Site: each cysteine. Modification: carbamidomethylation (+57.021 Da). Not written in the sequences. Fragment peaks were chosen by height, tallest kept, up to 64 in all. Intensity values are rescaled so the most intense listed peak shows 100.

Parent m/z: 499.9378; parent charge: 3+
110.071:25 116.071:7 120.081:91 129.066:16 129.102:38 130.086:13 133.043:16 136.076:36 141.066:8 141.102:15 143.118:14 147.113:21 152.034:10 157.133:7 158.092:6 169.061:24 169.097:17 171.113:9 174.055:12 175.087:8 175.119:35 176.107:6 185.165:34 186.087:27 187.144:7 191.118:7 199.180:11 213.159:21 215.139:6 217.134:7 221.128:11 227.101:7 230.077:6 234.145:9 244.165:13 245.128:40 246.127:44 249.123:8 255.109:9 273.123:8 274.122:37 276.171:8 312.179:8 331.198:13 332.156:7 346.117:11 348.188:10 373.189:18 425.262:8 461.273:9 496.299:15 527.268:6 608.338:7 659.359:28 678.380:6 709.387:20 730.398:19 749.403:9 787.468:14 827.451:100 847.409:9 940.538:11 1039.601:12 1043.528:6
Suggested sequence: GQCIVIPAYALHR
Confidence: secure, 99%
Chemical formula: C67H108N20O17S
Mass error: -0.4 ppm
Backbone bonds with an ion: 11 of 12
Measured neutral mass: 1496.792 Da
Residues whose order the peaks leave open: G1-Q2
Assignments: y7 827.451, Y immonium 136.076, y1 175.119, y5 659.359, b2 186.087, H immonium 110.071, b2-NH3 169.061, y6 730.398, int(CIV) 373.189, C(cam) immonium 133.043, y4 496.299, y9 1039.601, b3 346.117, y8 940.538, parent²⁺ 749.403, y3 425.262, y2 312.179, a2 158.092

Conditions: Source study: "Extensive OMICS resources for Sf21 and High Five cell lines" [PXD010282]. The study's record names Spodoptera frugiperda and Trichoplusia ni. Sample conditions: strain: Sf21; material: cells; extract: tryptic peptides, high pH reversed-phase prefractionated; method: MaxQuant Andromeda peak list, HCD FTMS. For digestion, trypsin was used. Charge deconvolution was applied to those fragments whose charge was readable.